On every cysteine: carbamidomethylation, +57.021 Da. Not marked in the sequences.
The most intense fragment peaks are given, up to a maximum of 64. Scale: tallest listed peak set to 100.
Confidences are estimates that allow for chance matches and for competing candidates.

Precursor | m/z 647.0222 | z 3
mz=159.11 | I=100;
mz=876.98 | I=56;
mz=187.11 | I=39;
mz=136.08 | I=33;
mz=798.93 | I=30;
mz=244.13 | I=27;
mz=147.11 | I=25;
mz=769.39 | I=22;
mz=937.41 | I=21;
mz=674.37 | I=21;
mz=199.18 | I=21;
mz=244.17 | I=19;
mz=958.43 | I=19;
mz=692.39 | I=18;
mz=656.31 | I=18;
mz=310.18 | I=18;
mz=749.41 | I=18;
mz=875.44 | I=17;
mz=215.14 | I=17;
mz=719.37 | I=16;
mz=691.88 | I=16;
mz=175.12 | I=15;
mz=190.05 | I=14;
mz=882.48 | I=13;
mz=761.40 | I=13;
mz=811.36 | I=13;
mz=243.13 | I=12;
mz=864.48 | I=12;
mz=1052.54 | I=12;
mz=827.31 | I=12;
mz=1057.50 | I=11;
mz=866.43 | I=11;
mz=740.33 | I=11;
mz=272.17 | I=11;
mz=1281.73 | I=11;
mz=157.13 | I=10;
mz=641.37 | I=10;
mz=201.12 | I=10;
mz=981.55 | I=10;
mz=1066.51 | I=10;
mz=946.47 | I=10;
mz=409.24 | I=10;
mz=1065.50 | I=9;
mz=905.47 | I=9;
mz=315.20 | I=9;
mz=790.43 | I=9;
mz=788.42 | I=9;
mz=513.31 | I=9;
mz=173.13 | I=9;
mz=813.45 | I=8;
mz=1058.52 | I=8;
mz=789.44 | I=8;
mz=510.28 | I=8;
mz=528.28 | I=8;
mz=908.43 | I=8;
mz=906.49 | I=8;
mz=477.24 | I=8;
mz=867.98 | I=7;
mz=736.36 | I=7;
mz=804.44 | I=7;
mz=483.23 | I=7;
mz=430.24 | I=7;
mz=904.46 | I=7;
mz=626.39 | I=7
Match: SVGVVDTPDKKGFTVVYK
Match confidence: secure, 99%
Formula: C89H143N21O27
Error: -0.8 ppm
Bond coverage: 10 of 17
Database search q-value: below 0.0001
Protein match: Large ribosomal subunit protein eL28 (A0A7M7T695)
Species: Nasonia vitripennis
Residues whose order the peaks leave open: S1-V2, P8-K11, G12-V15
Fragment matches: a2 at 159.11, y16^2 at 876.98, b2 at 187.11, immonium Y at 136.08, y14^2 at 798.93, b3 at 244.13, y1 at 147.11, y12^2 13C at 692.39, y2 at 310.18, y13^2 at 749.41, y12^2 at 691.88, y11 at 1281.73, y11^2 at 641.37, internal TV at 201.12, y3 at 409.24, y14-NH3^2 at 790.43, internal TV-CO at 173.13, y7 at 813.45, y16-H2O^2 at 867.98

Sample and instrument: The sample was prepared from Nasonia vitripennis. Cleaved with trypsin. The instrument used was Q Exactive HF.